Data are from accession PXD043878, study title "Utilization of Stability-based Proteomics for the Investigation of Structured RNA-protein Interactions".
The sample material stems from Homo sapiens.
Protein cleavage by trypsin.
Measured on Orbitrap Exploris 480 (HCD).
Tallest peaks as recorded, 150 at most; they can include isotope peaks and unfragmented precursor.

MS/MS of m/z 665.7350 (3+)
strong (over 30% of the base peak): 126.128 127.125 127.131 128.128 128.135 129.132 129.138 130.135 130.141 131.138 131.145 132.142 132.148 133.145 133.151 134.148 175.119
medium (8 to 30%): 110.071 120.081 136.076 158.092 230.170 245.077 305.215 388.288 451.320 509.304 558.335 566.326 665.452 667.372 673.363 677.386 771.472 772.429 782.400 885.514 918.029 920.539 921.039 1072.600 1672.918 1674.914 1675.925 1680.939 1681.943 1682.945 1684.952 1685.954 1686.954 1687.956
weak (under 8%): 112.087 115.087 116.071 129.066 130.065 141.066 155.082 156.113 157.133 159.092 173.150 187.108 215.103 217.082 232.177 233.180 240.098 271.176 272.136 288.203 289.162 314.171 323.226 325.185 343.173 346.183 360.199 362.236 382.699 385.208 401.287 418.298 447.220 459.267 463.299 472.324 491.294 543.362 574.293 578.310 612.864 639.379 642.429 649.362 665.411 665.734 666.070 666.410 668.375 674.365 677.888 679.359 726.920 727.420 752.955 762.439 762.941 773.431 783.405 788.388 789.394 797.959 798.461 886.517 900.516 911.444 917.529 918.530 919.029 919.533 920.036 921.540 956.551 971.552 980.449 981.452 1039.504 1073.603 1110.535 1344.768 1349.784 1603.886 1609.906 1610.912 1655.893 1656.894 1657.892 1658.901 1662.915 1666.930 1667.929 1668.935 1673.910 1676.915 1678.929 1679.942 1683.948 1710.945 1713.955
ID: [TMTpro]-WK[TMTpro]TAEEVAALIR
Chance of being right: 0.99
PTMs: a TMTpro tag on the N-terminus and a TMTpro tag on K2
Chemical formula: C79[13C]14H153N19[15N]4O24
Theoretical neutral mass: 1994.1810 Da
Precursor error: +1.1 ppm
Share of listed intensity explained: 71%
Backbone bonds with an ion: 11 of 11
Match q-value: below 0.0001
Source protein: Pre-mRNA-processing-splicing factor 8 (PRPF8, Q6P2Q9)
Species: Homo sapiens
Residues whose order the peaks leave open: none
Identified fragments: reporter = 128.128, reporter = 130.135, reporter = 126.128, reporter = 130.141, reporter = 127.131, reporter = 132.142, reporter = 133.145, reporter = 133.151, reporter = 128.135, reporter = 134.148, reporter = 131.138, reporter = 132.148, reporter = 129.132, reporter = 127.125, reporter = 131.145, reporter = 129.138, y1 = 175.119, cleaved tag = 305.215, b6++ = 677.386, y1-NH3 = 158.092, y7 = 771.472, y10 = 1072.600, b8++ = 762.439, b6++ 13C = 677.888, y9 = 971.552, y6 = 642.429, y10 13C = 1073.603, a1 = 463.299, b7++ = 726.920, b8++ 13C = 762.941, y2-NH3 = 271.176, b1 = 491.294, parent+++ 13C2 = 666.410, y5 = 543.362, b7++ 13C = 727.420, b5++ = 612.864, y8 = 900.516, y11++ = 752.955, b9++ = 797.959, parent+++ 13C = 666.070, Imm-W = 159.092, Imm-R-NH3 = 112.087, b9++ 13C = 798.461, parent+++ = 665.734, y3 = 401.287, y2 = 288.203, y4 = 472.324